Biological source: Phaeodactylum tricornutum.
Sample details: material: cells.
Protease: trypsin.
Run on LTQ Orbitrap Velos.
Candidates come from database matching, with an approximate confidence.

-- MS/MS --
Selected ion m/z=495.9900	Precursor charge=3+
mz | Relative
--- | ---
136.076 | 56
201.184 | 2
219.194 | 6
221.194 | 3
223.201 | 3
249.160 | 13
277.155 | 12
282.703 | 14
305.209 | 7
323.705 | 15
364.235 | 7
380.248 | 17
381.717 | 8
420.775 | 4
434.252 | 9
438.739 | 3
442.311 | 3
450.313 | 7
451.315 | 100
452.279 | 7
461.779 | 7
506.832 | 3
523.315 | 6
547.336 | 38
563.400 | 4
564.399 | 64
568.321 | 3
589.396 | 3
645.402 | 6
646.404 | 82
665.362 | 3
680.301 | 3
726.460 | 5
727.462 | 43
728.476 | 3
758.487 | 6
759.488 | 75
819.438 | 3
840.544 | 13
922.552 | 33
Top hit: (itraq8)-EIVLYLK(itraq8) (near certain)
Elemental formula: C57[13C]14H120N14[15N]2O17
Calculated monoisotopic mass: 1484.9428 Da
Precursor error: +3.6 ppm
Backbone bonds with an ion: 6 of 6
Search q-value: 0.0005
From protein: Dolichol-phosphate mannosyltransferase subunit 1 (PTTT1_LOCUS54530, A0A8J9SJG5)
Protein positions: 221-227
Taxon: Phaeodactylum tricornutum
Observed mass: 1484.948 Da
Peak annotations:
136.076,immonium Y
249.160,internal-LY-CO
277.155,internal-LY
282.703,y2^2
305.209,cleaved tag
364.235,y3^2
420.775,y4^2
434.252,b1
451.315,y1
547.336,b2
564.399,y2
646.404,b3
727.462,y3
759.488,b4
840.544,y4
922.552,b5